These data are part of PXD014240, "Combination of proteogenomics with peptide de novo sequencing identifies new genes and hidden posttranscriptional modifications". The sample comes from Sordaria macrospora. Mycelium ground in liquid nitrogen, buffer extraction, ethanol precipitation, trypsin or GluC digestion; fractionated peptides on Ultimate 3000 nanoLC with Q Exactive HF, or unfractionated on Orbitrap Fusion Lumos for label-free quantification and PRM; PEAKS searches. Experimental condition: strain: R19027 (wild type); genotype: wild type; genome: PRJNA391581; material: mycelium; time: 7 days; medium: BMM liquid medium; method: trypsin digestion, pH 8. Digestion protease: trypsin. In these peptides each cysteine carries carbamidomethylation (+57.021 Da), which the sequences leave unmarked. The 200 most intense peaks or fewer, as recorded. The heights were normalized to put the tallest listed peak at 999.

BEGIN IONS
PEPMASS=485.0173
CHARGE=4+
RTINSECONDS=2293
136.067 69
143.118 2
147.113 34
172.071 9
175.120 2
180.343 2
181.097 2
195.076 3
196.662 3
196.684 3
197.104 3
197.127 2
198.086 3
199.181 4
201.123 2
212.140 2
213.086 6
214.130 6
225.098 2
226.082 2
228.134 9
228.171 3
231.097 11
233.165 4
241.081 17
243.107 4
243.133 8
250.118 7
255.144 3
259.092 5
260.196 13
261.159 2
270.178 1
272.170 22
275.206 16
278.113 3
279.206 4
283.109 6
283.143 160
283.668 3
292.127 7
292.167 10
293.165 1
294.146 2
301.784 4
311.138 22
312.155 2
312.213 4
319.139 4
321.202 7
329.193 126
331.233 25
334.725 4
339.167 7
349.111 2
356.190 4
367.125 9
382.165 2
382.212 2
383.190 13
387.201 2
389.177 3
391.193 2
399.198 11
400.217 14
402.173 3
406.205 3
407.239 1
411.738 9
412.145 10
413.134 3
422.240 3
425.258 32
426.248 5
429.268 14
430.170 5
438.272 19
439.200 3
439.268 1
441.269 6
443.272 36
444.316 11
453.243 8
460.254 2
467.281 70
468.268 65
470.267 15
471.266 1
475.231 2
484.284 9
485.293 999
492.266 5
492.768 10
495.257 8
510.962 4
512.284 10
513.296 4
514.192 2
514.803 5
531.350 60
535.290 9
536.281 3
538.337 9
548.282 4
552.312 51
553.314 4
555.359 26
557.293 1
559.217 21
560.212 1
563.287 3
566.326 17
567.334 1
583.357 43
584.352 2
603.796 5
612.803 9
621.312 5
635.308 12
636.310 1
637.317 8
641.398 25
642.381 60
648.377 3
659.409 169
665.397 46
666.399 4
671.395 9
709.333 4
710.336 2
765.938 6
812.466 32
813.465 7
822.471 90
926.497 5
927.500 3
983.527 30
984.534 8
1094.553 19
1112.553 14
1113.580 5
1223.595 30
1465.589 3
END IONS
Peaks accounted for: 147.11 y1+, 275.21 y2+, 438.27 y3+, 552.31 y4+, 665.40 y5+, 812.47 y6+, 926.50 y7+, 983.53 y8+, 492.27 y8++, 1112.55 y9+, 621.31 y10++, 228.17 b2+, 470.27 b4+, 583.36 b5+, 563.29 b10++, 535.29 y4-NH3+, 648.38 y5-NH3+, 1094.55 y9-H2O+, 548.28 y9-NH3++, 1223.60 y10-H2O+, 612.80 y10-NH3++, 453.24 b4-NH3+, 566.33 b5-NH3+, 283.67 b5-NH3++, 555.36 a5+, 319.14 internal GNF, 356.19 internal QNL, 406.21 internal NYK, 484.28 internal KQNL, 471.27 b4+ iso1, 553.31 y4+ iso1, 567.33 b5-NH3+ iso1, 666.40 y5+ iso1, 813.47 y6+ iso1, 927.50 y7+ iso1, 984.53 y8+ iso1
Sequences that fit:
  VKQNLLEEGNFINYKK (confident, 99%)
Mass error: -0.9 ppm; Matched intensity: 17%; Bonds covered: 13 of 15; Organism: Sordaria macrospora
Looks chimeric with: FYQSIALK/2 at m/z 485.27, with 260.20 y2+, 311.14 b2+, 331.23 y3+, 444.32 y4+, 531.35 y5+, 659.41 y6+, 822.47 y7+